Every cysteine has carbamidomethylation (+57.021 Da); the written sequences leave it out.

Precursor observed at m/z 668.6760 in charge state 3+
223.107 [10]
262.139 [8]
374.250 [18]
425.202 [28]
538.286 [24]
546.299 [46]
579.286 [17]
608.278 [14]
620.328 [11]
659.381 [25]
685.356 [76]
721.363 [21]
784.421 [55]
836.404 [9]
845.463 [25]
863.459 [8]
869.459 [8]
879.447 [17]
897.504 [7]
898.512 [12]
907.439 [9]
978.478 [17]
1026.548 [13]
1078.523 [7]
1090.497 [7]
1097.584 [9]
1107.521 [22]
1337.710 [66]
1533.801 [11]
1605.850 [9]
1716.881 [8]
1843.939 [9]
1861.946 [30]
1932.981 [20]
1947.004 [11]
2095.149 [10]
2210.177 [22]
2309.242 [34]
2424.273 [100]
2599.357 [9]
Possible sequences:
1. AAEQAHLWAELVFLYDK (99%)
Mods: none
Molecular formula: C95H138N22O26
Mass error: -4.5 ppm
Matched intensity: 46%
Cleavages seen: 13 of 16
Precursor neutral mass: 2003.006 Da
Stretches of unproven order: E3-A5, D16-K17
Ion assignments: y5 (685.356); y6 (784.421); y15 (1861.946); y3 (425.202); y4 (538.286); b10 (1107.521); b7 (721.363); y16 (1932.981); a8 (879.447); b9 (978.478); b6 (608.278); y8 (1026.548); y12 (1533.801); b8 (907.439); y9 (1097.584); y15-H2O (1843.939); y2 (262.139); b10-NH3 (1090.497); y7 (897.504)

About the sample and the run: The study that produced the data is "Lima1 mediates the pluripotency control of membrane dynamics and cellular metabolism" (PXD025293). Derived from Mus musculus. Proteins were subjected to digestion with trypsin. The experiment used timsTOF Pro as its mass spectrometer. Fragment peaks have been charge-reduced to 1+ wherever their charge could be determined.